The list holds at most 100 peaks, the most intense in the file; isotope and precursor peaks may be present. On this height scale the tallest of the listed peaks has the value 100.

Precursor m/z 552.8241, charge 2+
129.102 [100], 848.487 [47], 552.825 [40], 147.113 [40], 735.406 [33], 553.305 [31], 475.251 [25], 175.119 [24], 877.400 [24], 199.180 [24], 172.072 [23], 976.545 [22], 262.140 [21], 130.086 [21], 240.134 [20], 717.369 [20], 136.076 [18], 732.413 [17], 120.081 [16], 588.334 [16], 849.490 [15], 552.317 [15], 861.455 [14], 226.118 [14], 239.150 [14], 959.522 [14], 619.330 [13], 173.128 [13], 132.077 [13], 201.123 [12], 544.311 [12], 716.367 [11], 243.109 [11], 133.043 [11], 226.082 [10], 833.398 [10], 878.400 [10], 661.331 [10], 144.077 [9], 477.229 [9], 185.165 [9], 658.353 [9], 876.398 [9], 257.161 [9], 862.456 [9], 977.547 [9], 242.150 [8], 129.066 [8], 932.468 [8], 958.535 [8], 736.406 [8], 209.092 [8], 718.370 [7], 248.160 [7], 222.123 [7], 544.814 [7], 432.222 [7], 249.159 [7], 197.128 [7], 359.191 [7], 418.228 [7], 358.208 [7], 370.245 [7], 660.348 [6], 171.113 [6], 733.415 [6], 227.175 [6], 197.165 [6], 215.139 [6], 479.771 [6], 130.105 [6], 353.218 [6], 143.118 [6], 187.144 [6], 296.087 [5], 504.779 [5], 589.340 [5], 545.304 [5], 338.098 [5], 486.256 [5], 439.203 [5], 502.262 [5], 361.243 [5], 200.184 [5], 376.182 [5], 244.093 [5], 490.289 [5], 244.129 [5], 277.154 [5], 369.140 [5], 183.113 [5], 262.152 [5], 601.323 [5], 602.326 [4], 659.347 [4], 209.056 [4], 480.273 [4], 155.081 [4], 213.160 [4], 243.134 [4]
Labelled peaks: 147.113 = y1 | 262.140 = y2 | 418.228 = y4 | 475.251 = y5 | 588.334 = y6 | 735.406 = y7 | 848.487 = y8 | 976.545 = y9 | 257.161 = b2 | 370.245 = b3 | 958.535 = b9 | 479.771 = b9^2 | 129.102 = y1-H2O | 130.086 = y1-NH3 | 244.129 = y2-H2O | 959.522 = y9-NH3 | 239.150 = b2-H2O | 240.134 = b2-NH3 | 353.218 = b3-NH3 | 544.311 = precursor-NH3^2 | 552.825 = precursor^2 | 120.081 = immonium F | 130.105 = y1-H2O+i | 480.273 = b9^2+i | 544.814 = precursor-NH3^2+i | 589.340 = y6+i | 736.406 = y7+i | 849.490 = y8+i | 977.547 = y9+i
Candidates, best first:
  KQIFLGGVDK (very high)
Intensity explained: 45% | Neutral mass: 1103.634 Da | Termini: one end was not made by the enzyme | Order not fixed by the main ion series: G7-V8

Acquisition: The sample under study is from Homo sapiens. LX-2 cells or lysates labeled with DP-PT probe (±DP competitor), UV 365 nm crosslinking, click chemistry with biotin-PEG4-azide, streptavidin pull-down, SDS-PAGE, in-gel digestion, nanoLC-MS/MS on Q Exactive Plus. Sample details: strain: LX-2; material: hepatic stellate cell lysate (in vitro labeling); comparison: 10 µM DP-PT probe versus 10 µM DP-PT probe plus 50 µM DP. The peptides come from proteins digested with trypsin. Peptides were fragmented with HCD.